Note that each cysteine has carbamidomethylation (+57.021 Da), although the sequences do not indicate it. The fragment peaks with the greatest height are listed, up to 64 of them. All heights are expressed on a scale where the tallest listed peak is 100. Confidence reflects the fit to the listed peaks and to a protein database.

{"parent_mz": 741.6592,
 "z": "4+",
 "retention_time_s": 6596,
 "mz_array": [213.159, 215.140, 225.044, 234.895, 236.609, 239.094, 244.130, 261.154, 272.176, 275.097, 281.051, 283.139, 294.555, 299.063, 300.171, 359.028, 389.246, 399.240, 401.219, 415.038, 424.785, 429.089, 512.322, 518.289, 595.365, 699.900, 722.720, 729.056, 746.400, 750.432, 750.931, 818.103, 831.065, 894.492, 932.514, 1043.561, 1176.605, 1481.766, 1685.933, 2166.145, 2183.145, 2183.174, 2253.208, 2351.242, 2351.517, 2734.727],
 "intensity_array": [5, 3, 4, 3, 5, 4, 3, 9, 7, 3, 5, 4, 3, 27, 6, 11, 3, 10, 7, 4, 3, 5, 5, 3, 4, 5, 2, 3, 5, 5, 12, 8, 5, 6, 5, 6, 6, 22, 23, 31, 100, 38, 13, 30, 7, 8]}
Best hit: LVWLTPAPANNTWTIAIRQDIAEKNK
Est. probability: 0.90
Modifications: none | Elemental formula: C135H215N37O38 | Calculated mass: 2962.6029 Da | Precursor mass error: +1.6 ppm | Share of listed intensity explained: 57% | Measured neutral mass: 2962.608 Da | Residues the ladder does not order: L1-V2, P6-A7, A9-T12, I15-A22, N25-K26
Marked peaks: {"213.159": "b2", "215.140": "internal LT", "244.130": "y2-NH3", "261.154": "y2", "272.176": "internal WL-CO", "283.139": "internal PAN", "300.171": "internal WL", "389.246": "y3", "399.240": "b3", "401.219": "internal WLT", "512.322": "b4", "518.289": "y4", "595.365": "b5-H2O", "699.900": "y12++", "750.432": "y13++", "818.103": "y22+++", "1043.561": "y18++", "1685.933": "y14", "2166.145": "y19-NH3", "2183.145": "y19", "2351.242": "y21"}

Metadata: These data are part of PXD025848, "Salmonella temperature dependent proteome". Species sampled: Salmonella enterica subsp. enterica serovar Typhimurium str. 14028S. Experimental condition: strain: 14028s (NCTC 12023); genotype: wild type; material: whole cell lysate; treatment: growth temperature 20 °C; medium: LB medium. Digestion enzyme: trypsin. Analysis was carried out on Q Exactive.